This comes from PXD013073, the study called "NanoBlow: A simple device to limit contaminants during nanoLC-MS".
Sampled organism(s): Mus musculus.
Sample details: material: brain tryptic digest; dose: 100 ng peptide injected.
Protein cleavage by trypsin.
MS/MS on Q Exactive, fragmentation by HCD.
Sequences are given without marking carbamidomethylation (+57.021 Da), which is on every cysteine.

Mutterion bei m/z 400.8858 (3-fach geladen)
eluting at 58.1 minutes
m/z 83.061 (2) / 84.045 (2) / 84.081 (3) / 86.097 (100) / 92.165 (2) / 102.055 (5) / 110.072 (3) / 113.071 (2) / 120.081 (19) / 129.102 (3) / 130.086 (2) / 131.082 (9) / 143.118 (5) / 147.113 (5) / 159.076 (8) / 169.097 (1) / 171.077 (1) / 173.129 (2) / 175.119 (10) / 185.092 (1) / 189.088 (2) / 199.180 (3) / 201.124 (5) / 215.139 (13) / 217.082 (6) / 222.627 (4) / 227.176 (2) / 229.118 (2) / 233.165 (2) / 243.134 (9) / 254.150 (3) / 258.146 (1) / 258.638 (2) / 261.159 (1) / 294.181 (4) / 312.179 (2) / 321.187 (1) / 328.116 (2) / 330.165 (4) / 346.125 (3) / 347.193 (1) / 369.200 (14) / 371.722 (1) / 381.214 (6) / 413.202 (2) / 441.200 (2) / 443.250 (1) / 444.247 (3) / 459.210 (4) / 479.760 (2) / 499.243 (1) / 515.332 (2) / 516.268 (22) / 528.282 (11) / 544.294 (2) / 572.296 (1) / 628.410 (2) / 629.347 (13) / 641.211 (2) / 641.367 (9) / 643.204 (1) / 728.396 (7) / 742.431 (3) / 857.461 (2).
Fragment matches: 175.119 (y1 +R), 312.179 (y2 +H), 369.200 (y3 +G), 516.268 (y4 +F), 258.638 (y4^2+), 629.347 (y5 +L), 742.431 (y6 +I), 371.722 (y6^2+), 857.461 (y7 +D), 479.760 (y8^2+ +T), 243.134 (b2 +LE), 459.210 (b4 +TD), 572.296 (b5 +I), 499.243 (y4-17), 441.200 (b4-18), 215.139 (a2), 189.088 (internal TD-28), 199.180 (internal IL-28), 201.124 (internal DI-28), 217.082 (internal TD), 227.176 (internal IL), 229.118 (internal DI), 233.165 (internal LF-28), 261.159 (internal LF), 328.116 (internal ETD-18), 330.165 (internal TDI), 346.125 (internal ETD), 443.250 (internal TDIL), 84.045 (immonium E-18), 86.097 (immonium L/I), 102.055 (immonium E), 110.072 (immonium H), 120.081 (immonium F)
Rank 1: LETDILFGHR
Confidence: 0.99
Calculated monoisotopic mass: 1199.6299 Da
Bond coverage: 8 of 9
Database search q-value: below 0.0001
Order not fixed by the main ion series: L1-E2